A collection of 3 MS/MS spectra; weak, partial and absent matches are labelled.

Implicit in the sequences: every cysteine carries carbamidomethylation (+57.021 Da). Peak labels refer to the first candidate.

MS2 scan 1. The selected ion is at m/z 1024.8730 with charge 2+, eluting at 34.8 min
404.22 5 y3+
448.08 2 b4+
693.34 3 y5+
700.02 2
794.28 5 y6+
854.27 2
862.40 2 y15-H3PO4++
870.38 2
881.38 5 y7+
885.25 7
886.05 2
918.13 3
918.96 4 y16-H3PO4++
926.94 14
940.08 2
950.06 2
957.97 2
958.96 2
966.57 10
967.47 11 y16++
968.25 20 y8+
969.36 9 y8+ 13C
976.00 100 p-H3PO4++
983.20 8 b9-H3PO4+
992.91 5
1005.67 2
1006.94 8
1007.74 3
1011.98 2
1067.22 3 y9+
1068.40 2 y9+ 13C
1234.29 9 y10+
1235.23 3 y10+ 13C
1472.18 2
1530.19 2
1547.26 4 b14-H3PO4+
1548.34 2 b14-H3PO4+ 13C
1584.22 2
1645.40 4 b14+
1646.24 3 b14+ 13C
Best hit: NIGYES(+79.97)AS(+79.97)VSSTCEPCK [highly likely]; or NIGY(+79.97)ESAS(+79.97)VSSTCEPCK [less likely]

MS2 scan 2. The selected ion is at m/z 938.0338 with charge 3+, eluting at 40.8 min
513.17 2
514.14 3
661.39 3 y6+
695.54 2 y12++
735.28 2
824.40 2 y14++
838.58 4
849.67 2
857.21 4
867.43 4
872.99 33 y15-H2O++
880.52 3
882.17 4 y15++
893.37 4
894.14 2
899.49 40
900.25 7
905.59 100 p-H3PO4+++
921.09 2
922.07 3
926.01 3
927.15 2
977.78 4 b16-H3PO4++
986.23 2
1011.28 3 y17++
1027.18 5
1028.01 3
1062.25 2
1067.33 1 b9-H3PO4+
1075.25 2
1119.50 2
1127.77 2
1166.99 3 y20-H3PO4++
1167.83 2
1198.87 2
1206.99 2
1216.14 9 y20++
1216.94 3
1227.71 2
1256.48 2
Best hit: S(+79.97)DVS(+79.97)DQEEDEESERCPVSINLSK [about even]; or S(+79.97)DVSDQEEDEES(+79.97)ERCPVSINLSK [less likely]; or SDVS(+79.97)DQEEDEES(+79.97)ERCPVSINLSK [less likely]

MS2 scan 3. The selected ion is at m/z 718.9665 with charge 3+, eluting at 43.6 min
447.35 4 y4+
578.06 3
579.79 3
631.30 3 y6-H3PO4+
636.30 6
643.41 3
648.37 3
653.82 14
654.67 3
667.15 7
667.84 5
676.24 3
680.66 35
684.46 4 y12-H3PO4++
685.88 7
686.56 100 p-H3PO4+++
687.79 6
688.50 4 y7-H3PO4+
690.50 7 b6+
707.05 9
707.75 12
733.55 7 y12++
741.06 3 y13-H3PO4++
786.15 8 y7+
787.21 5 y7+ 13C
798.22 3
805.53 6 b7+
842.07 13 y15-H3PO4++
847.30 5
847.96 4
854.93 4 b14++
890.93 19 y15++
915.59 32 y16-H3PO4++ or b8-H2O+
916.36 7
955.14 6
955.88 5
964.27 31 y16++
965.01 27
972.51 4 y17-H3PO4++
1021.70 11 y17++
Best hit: INFSDLDQRS(+79.97)IGS(+79.97)DSQGR [highly likely]; or INFSDLDQRS(+79.97)IGSDS(+79.97)QGR [less likely]

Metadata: The analysed material came from Mus musculus. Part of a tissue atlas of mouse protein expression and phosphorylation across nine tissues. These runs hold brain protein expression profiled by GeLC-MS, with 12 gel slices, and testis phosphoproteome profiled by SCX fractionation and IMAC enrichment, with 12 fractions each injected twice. Enzyme: trypsin. MS instrument: LTQ Orbitrap | fragmentation: CID. Fragment masses are of low resolution, good to about 0.5 m/z.